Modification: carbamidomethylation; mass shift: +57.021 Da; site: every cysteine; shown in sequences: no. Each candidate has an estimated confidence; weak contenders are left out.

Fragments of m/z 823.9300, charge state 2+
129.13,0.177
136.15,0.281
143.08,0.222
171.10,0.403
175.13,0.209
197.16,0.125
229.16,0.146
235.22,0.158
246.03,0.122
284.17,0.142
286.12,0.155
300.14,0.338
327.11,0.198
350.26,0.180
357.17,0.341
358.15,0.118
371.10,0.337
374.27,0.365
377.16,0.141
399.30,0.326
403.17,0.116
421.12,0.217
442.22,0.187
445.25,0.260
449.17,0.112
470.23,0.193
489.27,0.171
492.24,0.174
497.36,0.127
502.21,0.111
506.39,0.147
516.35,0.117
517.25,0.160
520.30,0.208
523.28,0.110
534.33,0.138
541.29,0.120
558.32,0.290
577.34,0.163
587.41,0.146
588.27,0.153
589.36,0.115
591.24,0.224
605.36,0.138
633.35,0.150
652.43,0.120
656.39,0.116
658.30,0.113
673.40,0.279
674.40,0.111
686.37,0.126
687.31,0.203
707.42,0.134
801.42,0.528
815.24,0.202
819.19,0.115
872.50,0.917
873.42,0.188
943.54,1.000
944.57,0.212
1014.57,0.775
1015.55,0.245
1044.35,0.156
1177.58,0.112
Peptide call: VALDAYAAAQDLAGAAR, confident, 99%
Modifications: none
Molecular formula: C71H115N21O24
Calculated monoisotopic mass: 1645.8424 Da
Error: +1.9 ppm
Backbone bonds with an ion: 14 of 16
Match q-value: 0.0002
Observed mass: 1645.845 Da
Stretches of unproven order: V1-A2, G14-A15
Peaks accounted for: 943.54 y10; 872.50 y9; 1014.57 y11; 801.42 y8; 171.10 b2; 374.27 y4; 357.17 y4-NH3; 300.14 y3-NH3; 399.30 b4; 558.32 y6; 136.15 immonium Y; 673.40 y7; 445.25 y5; 1015.55 y11 iso1; 143.08 a2; 944.57 y10 iso1; 175.13 y1; 815.24 parent-H2O(2+); 470.23 b5; 873.42 y9 iso1; 442.22 a5; 633.35 b6; 229.16 y2-NH3; 284.17 b3; 605.36 a6; 686.37 b7-H2O; 246.03 y2; 541.29 y6-NH3; 358.15 y4-NH3 iso1; 656.39 y7-NH3; 1177.58 y12; 674.40 y7 iso1

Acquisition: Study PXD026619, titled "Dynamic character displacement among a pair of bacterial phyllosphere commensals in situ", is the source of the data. Organisms in this study: Rhizobium sp. Leaf68 and Sphingomonas sp. Leaf257. Digestion was done with trypsin. Tandem mass spectra were obtained on Orbitrap Fusion by means of HCD fragmentation. MS2 resolution: low (0.5 m/z tolerance).